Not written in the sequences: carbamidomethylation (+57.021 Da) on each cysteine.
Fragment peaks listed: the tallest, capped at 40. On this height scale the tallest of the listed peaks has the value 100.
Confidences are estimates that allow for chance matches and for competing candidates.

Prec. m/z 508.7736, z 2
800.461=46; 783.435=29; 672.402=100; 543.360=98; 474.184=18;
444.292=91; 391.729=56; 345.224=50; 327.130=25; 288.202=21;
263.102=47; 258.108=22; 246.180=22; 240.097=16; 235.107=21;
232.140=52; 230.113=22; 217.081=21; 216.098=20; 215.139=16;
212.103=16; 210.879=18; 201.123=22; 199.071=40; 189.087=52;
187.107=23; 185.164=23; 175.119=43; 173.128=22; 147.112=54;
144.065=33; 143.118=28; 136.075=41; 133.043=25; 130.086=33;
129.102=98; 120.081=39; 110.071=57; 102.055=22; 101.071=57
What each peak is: immonium Q = 101.07, immonium E = 102.06, y1 = 175.12, a2 = 189.09, b2-H2O = 199.07, int TQ-H2O = 212.10, b2 = 217.08, int TQ = 230.11, y2 = 232.14, int QE-H2O = 240.10, int QE = 258.11, b3-H2O = 327.13, y3 = 345.22, y7-H2O^2 = 391.73, y4 = 444.29, b4 = 474.18, y5 = 543.36, y6 = 672.40, y7-NH3 = 783.44, y7 = 800.46
Candidates:
1. DTQEVVIGR [99%]
PTMs: none
Formula: C42H73N13O16
Monoisotopic mass: 1015.5298 Da
Intensity explained: 57%
Bonds covered: 7 of 8
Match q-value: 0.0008
From protein: Titin-like isoform X3 (LOC116288075, A0A6P8HDK5)
Protein positions: 13580-13588
Observed mass: 1015.533 Da
Order not shown by the fragments: D1-T2

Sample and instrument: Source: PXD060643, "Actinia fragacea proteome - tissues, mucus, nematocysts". Biological source: Actinia fragacea. The sample: extract: SDT buffer protein extract, trypsin digest. Peptides were produced with trypsin as the protease. Acquisition was done on Q Exactive HF.